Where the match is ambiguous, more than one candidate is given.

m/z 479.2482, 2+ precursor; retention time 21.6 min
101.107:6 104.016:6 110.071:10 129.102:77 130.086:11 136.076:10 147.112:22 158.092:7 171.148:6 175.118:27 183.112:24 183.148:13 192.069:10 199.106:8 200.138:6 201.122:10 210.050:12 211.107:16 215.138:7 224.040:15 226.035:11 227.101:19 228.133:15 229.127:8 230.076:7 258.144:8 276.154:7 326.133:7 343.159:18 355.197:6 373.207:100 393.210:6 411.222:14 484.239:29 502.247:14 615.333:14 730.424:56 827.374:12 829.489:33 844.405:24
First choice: LNDIEPEK (firm, 99%)
Mods: none
Theoretical neutral mass: 956.4815 Da
Matched intensity: 60%
Bond coverage: 7 of 7
Measured neutral mass: 956.482 Da
Peak labels: 101.107 imm(K), 129.102 y1-H2O, 130.086 y1-NH3, 147.112 y1, 199.106 int. EP-CO, 200.138 a2, 211.107 b2-NH3, 227.101 int. EP, 228.133 b2, 230.076 int. ND, 258.144 y2-H2O, 276.154 y2, 326.133 b3-NH3, 343.159 b3, 355.197 y3-H2O, 373.207 y3, 484.239 y4-H2O, 502.247 y4, 615.333 y5, 827.374 y7-NH3, 844.405 y7

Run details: The digest was prepared with trypsin. Instrument = Q Exactive HF.